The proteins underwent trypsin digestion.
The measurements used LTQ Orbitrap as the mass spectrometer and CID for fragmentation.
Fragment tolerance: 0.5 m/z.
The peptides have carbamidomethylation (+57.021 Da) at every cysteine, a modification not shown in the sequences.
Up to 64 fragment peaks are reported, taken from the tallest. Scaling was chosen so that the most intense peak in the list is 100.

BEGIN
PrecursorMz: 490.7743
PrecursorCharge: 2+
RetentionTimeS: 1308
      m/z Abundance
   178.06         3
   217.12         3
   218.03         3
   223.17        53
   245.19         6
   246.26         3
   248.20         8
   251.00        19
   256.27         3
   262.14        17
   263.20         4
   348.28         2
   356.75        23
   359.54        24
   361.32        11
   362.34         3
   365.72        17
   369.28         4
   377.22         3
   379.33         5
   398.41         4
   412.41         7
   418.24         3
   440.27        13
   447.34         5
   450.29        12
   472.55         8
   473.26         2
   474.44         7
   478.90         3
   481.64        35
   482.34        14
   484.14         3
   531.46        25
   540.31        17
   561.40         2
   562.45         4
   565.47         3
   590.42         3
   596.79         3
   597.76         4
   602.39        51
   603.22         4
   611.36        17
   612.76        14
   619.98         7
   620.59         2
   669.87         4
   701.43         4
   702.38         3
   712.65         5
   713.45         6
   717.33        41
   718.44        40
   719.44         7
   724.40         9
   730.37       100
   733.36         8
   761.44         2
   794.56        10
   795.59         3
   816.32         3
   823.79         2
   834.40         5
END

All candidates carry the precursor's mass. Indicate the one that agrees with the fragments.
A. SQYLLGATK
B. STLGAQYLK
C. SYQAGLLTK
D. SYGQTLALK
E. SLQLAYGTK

Candidate C: SYQAGLLTK. Match counts for b and y ions: 7 for A, 3 for B, 14 for C, 5 for D and 4 for E.

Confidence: 0.99
Fragment matches: a2 at 223.17 | y2 at 248.20 | b2 at 251.00 | y7-H2O^2+ at 356.75 | y3 at 361.32 | y7^2+ at 365.72 | b4 at 450.29 | y4 at 474.44 | precursor-H2O^2+ at 481.64 | y5 at 531.46 | y6 at 602.39 | y7-NH3 at 713.45 | y7 at 730.37 | b7 at 733.36 | b8 at 834.40